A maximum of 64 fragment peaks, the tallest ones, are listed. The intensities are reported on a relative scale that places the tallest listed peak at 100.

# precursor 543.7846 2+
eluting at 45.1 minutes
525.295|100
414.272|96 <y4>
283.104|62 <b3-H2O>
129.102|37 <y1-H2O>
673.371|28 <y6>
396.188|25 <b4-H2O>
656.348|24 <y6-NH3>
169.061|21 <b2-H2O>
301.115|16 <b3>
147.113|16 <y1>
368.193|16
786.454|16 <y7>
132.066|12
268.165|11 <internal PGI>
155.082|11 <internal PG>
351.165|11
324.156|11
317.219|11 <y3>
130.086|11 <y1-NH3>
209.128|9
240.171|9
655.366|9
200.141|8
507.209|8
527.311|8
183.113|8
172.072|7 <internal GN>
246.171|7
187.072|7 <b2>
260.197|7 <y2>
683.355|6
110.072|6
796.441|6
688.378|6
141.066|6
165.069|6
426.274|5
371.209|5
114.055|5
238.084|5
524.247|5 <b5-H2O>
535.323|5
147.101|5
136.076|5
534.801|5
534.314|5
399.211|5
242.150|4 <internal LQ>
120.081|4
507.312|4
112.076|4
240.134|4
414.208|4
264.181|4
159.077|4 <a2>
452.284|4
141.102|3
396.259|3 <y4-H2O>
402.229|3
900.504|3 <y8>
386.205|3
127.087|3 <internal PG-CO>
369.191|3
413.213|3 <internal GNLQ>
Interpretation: EGNLQMPGIK
Match confidence: 99%
Modified residues: none | Mass error: +0.7 ppm | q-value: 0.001 | Source protein: Neuroblast differentiation-associated protein AHNAK (AHNAK, Q09666) | Organism: Homo sapiens

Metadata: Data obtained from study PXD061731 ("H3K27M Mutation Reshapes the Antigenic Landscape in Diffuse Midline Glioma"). Sample origin: Homo sapiens. Cell pellets lysed in CHAPS buffer; HLA-I complexes immunoprecipitated with W6/32 on magnetic protein A beads; acid elution, C18 cleanup, stepwise acetonitrile fractions pooled into three pools; nanoLC C18 90-min gradient, Orbitrap Exploris 480 DDA, HCD. The sample: strain: BT245; material: cells; genotype: H3K27M knockout (mutant H3F3A allele disrupted); health: diffuse midline glioma, H3K27-altered; treatment: untreated; medium: tumour stem medium; extract: HLA class I immunoprecipitation (W6/32). The peptides were not produced by a protease digestion step. Acquisition: HCD on Orbitrap Exploris 480.